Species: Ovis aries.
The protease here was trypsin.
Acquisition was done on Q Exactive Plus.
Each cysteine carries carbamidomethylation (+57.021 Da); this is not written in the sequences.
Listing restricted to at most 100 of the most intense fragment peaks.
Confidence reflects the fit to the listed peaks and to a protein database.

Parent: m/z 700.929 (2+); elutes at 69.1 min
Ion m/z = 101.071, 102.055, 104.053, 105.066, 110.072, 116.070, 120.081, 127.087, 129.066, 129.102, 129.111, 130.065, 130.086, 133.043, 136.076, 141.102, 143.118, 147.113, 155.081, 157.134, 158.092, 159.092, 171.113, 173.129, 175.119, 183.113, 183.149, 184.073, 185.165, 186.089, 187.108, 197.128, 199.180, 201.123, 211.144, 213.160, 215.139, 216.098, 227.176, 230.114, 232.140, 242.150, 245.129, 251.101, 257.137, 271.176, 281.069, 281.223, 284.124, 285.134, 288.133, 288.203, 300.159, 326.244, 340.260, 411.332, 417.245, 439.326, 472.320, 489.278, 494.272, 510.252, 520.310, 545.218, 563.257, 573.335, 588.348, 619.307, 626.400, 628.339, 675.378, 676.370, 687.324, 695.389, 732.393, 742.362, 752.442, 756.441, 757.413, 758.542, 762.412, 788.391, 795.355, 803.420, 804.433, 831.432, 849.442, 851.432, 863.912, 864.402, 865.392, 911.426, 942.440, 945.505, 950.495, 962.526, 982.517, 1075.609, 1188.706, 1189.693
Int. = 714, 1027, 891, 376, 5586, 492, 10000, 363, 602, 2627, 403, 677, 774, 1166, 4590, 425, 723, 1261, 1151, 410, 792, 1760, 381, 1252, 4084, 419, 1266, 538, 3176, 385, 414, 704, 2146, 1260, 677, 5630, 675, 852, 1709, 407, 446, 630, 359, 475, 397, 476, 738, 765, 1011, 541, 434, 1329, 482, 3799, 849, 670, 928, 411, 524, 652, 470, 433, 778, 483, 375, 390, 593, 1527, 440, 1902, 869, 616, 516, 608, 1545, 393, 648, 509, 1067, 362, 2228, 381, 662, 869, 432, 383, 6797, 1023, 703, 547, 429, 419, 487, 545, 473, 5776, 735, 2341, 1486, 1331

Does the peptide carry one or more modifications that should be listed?
Negative.

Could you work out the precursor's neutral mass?
Mass (neutral) 1399.843 Da, computed as (m/z − 1.00728) × 2.

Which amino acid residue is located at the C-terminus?
Arginine, R.

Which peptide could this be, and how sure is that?
LVLLLSSSVNSLR
ID confidence: almost certain
Could also be: none close

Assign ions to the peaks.
m/z 158.092: y1-NH3
m/z 175.119: y1
m/z 185.165: a2
m/z 213.160: b2
m/z 271.176: y2-NH3
m/z 288.203: y2
m/z 326.244: b3
m/z 340.260: internal LLL
m/z 411.332: a4
m/z 439.326: b4
m/z 489.278: y4
m/z 588.348: y5
m/z 675.378: y6
m/z 762.412: y7
m/z 831.432: y8-H2O
m/z 849.442: y8
m/z 945.505: y9-NH3
m/z 962.526: y9
m/z 1075.609: y10

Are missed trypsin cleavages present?
None were missed.

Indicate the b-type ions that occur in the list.
b2, b3 and b4.